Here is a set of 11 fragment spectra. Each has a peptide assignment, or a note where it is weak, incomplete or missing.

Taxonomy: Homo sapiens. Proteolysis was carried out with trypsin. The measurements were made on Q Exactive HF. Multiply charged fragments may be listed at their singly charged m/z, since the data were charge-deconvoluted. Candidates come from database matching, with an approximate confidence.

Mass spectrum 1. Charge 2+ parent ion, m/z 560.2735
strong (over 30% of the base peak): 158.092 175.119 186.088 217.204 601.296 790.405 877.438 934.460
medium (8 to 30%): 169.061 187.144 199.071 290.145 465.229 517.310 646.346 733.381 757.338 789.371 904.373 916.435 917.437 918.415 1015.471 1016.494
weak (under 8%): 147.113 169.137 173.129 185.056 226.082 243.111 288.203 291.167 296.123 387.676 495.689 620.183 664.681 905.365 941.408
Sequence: NAGSGSETQLR [99%]
Chemical formula: C43H74N16O19
Calculated monoisotopic mass: 1118.5316 Da
Measured neutral mass: 1118.532 Da
Peak assignments: a2 (158.092), b2-NH3 (169.061), y1 (175.119), b2 (186.088), b3-NH3 (226.082), b3 (243.111), y2 (288.203), y4 (517.310), y5 (646.346), y6 (733.381), y7 (790.405), y8 (877.438), y9-NH3 (917.437), y9 (934.460)

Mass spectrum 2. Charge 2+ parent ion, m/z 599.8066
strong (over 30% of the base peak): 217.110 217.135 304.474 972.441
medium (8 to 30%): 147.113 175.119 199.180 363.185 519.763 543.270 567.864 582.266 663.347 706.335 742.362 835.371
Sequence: ILHENTQTDK [99%]
Chemical formula: C50H83N15O19
Calculated monoisotopic mass: 1197.5990 Da
Measured neutral mass: 1197.599 Da
Peak assignments: y1 (147.113), a2 (199.180), y3 (363.185), y9(2+) (543.270), y6 (706.335), y7 (835.371), y8 (972.441)

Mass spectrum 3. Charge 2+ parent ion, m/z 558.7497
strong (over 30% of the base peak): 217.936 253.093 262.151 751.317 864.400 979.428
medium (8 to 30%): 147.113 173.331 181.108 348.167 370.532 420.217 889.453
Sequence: HDLSTEGDSR [90%]
Chemical formula: C43H69N15O20
Calculated monoisotopic mass: 1115.4843 Da
Measured neutral mass: 1115.485 Da
Peak assignments: b2 (253.093), y2 (262.151), b3-H2O (348.167), y7 (751.317), y8 (864.400), y9 (979.428)

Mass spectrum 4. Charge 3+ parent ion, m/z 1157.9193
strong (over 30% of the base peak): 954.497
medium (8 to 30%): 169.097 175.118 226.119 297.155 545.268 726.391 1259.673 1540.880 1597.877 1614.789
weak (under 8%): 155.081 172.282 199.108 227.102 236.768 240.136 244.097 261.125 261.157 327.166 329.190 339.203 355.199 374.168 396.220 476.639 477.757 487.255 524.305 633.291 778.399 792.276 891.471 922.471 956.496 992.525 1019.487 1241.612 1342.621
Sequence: [-17.0265]-QKVKGPVM[+15.9949]SQYDNMTPAVQDDLGGIYVIHLR [30%]; alternatively [-17.0265]-QKVKGPVMSQYDNM[+15.9949]TPAVQDDLGGIYVIHLR [20%]; alternatively anything else [50%]
Same sequence; the site is what is uncertain.
Measured neutral mass: 3470.736 Da
Peak assignments, taking the likeliest candidate: y1 (175.118), b2 (240.136), b3 (339.203), b9(2+) (477.757), b9 (954.497), b12-H2O (1342.621), y14 (1597.877)

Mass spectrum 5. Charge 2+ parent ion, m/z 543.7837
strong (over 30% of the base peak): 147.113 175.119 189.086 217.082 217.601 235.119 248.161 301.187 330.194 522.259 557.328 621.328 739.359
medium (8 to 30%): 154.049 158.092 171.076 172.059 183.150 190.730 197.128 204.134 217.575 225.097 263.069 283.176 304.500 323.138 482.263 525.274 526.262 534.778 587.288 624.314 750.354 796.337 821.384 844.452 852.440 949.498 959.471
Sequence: HPLGEAYATK [99%]
Chemical formula: C49H75N13O15
Calculated monoisotopic mass: 1085.5506 Da
Measured neutral mass: 1085.553 Da
Peak assignments: y1 (147.113), b2 (235.119), y2 (248.161), y3-H2O (301.187), b3-H2O (330.194), y4 (482.263), precursor-H2O(2+) (534.778), b6-H2O (587.288), y7 (739.359), b7-H2O (750.354), b8-H2O (821.384), y8 (852.440), y9 (949.498)

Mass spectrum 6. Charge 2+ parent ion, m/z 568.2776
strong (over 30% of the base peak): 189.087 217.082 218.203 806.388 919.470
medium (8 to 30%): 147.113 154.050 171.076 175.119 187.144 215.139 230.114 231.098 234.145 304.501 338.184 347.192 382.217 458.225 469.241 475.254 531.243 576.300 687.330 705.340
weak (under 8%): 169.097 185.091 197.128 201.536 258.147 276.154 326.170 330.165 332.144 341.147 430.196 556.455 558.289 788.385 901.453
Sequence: SELTETQAEK [99%]
Chemical formula: C46H78N12O21
Calculated monoisotopic mass: 1134.5404 Da
Measured neutral mass: 1134.541 Da
Peak assignments: y1 (147.113), internal LT-CO (187.144), a2 (189.087), internal LT-H2O (197.128), internal LT (215.139), b2 (217.082), internal TQ (230.114), internal TE (231.098), y2-H2O (258.147), y2 (276.154), b3 (330.165), internal TET (332.144), y3 (347.192), internal ETQA (430.196), y4-NH3 (458.225), y4 (475.254), y5-H2O (558.289), y5 (576.300), y6-H2O (687.330), y6 (705.340), y7-H2O (788.385), y7 (806.388), y8-H2O (901.453), y8 (919.470)

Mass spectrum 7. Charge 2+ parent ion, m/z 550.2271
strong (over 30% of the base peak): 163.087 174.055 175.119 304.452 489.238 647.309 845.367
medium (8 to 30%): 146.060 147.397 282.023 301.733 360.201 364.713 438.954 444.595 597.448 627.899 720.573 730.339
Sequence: [+42.0106]-MSGGSADYNR [60%]; alternatively anything else [40%]
Measured neutral mass: 1098.440 Da
Peak assignments: b1 (174.055), y1 (175.119)

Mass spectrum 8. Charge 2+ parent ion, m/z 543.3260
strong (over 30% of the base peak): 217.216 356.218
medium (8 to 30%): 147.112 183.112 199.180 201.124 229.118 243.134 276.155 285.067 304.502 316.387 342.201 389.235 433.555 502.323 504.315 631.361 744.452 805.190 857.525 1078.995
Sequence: LDILELLEK [99%]
Chemical formula: C50H88N10O16
Calculated monoisotopic mass: 1084.6380 Da
Measured neutral mass: 1084.637 Da
Peak assignments: y1 (147.112), a2 (201.124), b2 (229.118), internal LE (243.134), y2 (276.155), b3 (342.201), internal ILE (356.218), y3 (389.235), y4 (502.323), y5 (631.361), y6 (744.452), y7 (857.525)

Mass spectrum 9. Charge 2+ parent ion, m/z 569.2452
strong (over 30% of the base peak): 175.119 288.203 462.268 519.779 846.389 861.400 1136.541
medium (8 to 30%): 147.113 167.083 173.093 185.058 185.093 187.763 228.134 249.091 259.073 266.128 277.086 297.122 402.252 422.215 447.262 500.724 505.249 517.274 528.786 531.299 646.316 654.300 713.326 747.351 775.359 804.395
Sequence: M[+15.9949]EGGTENDLR [99%]
Chemical formula: C43H72N14O20S
Calculated monoisotopic mass: 1136.4768 Da
Measured neutral mass: 1136.476 Da
Peak assignments: y1 (175.119), a2 (249.091), b2-H2O (259.073), b2 (277.086), y2 (288.203), y4 (517.274), y5 (646.316), y7 (804.395), y8 (861.400)

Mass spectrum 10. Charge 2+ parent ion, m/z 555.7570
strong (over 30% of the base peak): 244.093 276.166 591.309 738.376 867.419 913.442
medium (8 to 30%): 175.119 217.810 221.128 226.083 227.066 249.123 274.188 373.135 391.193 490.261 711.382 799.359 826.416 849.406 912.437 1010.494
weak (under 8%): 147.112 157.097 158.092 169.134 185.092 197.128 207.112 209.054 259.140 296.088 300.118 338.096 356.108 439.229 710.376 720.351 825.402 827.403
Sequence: DQEFTVDTR [99%]
Chemical formula: C46H71N13O19
Calculated monoisotopic mass: 1109.4989 Da
Measured neutral mass: 1109.499 Da
Peak assignments: y1-NH3 (158.092), y1 (175.119), internal FT-CO (221.128), b2-H2O (226.083), b2-NH3 (227.066), b2 (244.093), internal FT (249.123), y2-NH3 (259.140), y2 (276.166), b3-NH3 (356.108), b3 (373.135), y3 (391.193), y4 (490.261), y5 (591.309), y6 (738.376), y7-H2O (849.406), y7 (867.419)

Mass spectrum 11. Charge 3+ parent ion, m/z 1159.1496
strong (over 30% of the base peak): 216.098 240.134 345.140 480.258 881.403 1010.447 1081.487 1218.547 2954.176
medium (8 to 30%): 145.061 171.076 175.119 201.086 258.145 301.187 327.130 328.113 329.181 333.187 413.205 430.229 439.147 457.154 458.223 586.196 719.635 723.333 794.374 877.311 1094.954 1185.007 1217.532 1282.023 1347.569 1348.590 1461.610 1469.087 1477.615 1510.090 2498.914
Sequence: LSGAEPDDEEYQEFEEM[+15.9949]LEHAESAQDFASR [90%]
Chemical formula: C146H211N37O60S
Calculated monoisotopic mass: 3474.4318 Da
Measured neutral mass: 3474.427 Da
Peak assignments: internal SG (145.061), y1 (175.119), internal AE (201.086), internal SGA (216.098), b3-H2O (240.134), b3 (258.145), a4 (301.187), internal PDD (328.113), b4 (329.181), y3 (333.187), internal SGAE (345.140), a5 (430.229), internal EPDD (457.154), b5 (458.223), y4 (480.258), internal PDDEE (586.196), y6 (723.333), y7 (794.374), y8 (881.403), y9 (1010.447), y10 (1081.487), y11 (1218.547), y12 (1347.569)